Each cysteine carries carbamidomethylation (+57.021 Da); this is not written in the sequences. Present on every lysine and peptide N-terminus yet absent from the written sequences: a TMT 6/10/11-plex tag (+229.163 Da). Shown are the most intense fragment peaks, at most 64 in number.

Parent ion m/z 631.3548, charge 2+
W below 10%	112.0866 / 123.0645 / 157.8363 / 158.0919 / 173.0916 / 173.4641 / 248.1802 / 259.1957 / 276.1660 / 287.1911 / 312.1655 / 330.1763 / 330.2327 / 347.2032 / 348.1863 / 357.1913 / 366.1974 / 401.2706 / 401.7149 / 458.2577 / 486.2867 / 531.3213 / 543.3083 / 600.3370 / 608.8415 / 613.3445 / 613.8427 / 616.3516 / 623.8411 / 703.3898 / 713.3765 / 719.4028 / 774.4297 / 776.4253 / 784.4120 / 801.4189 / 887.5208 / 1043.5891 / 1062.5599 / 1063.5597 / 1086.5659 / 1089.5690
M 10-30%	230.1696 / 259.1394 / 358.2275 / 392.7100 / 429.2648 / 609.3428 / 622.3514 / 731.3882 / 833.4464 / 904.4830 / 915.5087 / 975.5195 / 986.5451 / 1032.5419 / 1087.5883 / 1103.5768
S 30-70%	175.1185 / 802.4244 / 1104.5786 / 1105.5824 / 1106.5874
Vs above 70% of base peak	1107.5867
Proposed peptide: GAAGGSTALATR 99%
Monoisotopic mass: 1260.6989 Da
Precursor error: -3.1 ppm
Backbone bonds with an ion: 10 of 11
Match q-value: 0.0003
Protein: Uncharacterized protein (CTHT_0026870, G0S6U1)
Protein's organism: Chaetomium thermophilum
Precursor neutral mass: 1260.695 Da
Assigned peaks:
112.0866: imm(R-NH3)
158.0919: y1-NH3+
173.0916: int TA
175.1185: y1+
230.1696: cleaved tag
259.1394: y2-NH3+
259.1957: a1+
276.1660: y2+
287.1911: b1+
330.1763: y3-NH3+
330.2327: a2+
347.2032: y3+
358.2275: b2+
401.2706: a3+
429.2648: b3+
486.2867: b4+
531.3213: y5+
543.3083: b5+
622.3514: prec-H2O++
703.3898: a7+
713.3765: b7-H2O+
719.4028: y7+
731.3882: b7+
774.4297: a8+
776.4253: y8+
784.4120: b8-H2O+
802.4244: b8+
833.4464: y9+
904.4830: y10+
915.5087: b9+
975.5195: y11+
986.5451: b10+
1087.5883: b11+

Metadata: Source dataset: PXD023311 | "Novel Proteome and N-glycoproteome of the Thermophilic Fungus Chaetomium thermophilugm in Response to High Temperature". Sampled organism(s): Thermochaetoides thermophila. Digested with trypsin. Note that the data were acquired on Q Exactive Plus with HCD fragmentation.